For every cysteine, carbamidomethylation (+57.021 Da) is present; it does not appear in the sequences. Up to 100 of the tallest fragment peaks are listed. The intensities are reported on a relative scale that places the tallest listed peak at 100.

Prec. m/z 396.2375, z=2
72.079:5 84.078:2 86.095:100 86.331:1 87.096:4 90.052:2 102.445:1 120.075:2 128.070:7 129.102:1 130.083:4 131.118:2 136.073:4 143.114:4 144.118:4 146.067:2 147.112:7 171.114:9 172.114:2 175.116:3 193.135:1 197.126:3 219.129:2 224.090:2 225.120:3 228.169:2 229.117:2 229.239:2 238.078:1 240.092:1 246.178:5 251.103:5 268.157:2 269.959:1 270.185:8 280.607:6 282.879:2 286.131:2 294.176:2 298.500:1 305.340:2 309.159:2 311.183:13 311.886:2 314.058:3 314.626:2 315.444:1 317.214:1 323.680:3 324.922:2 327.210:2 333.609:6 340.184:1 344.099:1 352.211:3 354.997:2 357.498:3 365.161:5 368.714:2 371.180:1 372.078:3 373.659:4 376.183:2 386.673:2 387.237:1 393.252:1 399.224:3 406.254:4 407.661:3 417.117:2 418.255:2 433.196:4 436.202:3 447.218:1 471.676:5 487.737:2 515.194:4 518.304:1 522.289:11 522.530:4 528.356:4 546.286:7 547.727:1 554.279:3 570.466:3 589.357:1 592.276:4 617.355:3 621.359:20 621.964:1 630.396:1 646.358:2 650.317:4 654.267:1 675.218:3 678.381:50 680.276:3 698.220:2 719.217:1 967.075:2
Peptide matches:
* LGVEFVK | 99%
Precursor mass error: +2.0 ppm | Bond coverage: 6 of 6 | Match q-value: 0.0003 | Source protein: Lactoylglutathione lyase (L484_020618, W9SXH6) | Order taken from the database: none
Labelled peaks: 72.079 is imm V, 86.095 is imm L/I, 129.102 is y1-18, 147.112 is y1, 171.114 is b2, 228.169 is y2-18, 229.117 is int(VE), 246.178 is y2, 270.185 is b3, 311.183 is y5(2+), 376.183 is int(VEF), 387.237 is precursor-18(2+), 393.252 is y3, 399.224 is b4, 522.289 is y4, 546.286 is b5, 621.359 is y5, 678.381 is y6

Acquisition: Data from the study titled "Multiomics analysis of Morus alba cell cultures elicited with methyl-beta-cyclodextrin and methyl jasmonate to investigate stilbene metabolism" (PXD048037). This sample is of Morus alba origin. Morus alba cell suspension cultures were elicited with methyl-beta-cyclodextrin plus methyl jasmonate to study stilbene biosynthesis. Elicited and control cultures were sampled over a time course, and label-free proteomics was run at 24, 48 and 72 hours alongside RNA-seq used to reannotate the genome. Sample details: material: suspension culture cells; extract: total protein, phenol extraction, tryptic digest. Protein cleavage by trypsin. The measurements used 6550 iFunnel Q-TOF LC/MS as the mass spectrometer and CID for fragmentation.